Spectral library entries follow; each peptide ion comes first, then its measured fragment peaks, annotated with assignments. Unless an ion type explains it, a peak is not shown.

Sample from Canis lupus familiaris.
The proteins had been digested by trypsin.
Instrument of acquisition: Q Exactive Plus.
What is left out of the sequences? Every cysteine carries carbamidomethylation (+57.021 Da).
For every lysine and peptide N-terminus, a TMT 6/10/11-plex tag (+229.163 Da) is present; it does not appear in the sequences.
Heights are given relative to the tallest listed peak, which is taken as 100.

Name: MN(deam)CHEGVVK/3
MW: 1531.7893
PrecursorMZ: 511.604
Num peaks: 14
102.056 14 immonium E
110.072 100 immonium H
133.043 12 immonium C(cam)
230.171 82 cleaved tag
361.212 6 b1
376.276 39 y1
387.167 12 b4^2
451.691 9 b5^2
475.346 23 y2
476.241 22 b2
574.415 4 y3
631.434 22 y4
636.263 39 b3
760.480 9 y5
Reliability: 95%

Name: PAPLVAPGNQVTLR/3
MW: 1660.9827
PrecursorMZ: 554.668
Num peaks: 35
101.072 3 immonium Q
158.092 5 y1-17
175.119 26 y1
226.118 15 int APG
230.170 43 cleaved tag
269.124 10 int PGN
271.177 3 y2-17
288.204 4 y2
300.129 4 int GNQ
370.265 9 a2
389.250 10 y3
397.182 10 int PGNQ
398.260 64 b2
434.241 8 y8-17^2
442.751 26 y8^2
478.271 3 y9^2
488.319 12 y4
495.313 7 b3
496.253 3 int PGNQV
580.402 25 a4
599.352 2 y5-17
608.397 100 b4
616.378 7 y5
679.472 15 a5
707.465 43 b5
713.391 3 y6-17
730.419 12 y6
750.505 3 a6
770.416 5 y7-17
778.502 16 b6
787.441 33 y7
866.476 3 y8-18
867.471 6 y8-17
884.494 67 y8
955.533 12 y9
Reliability: 99%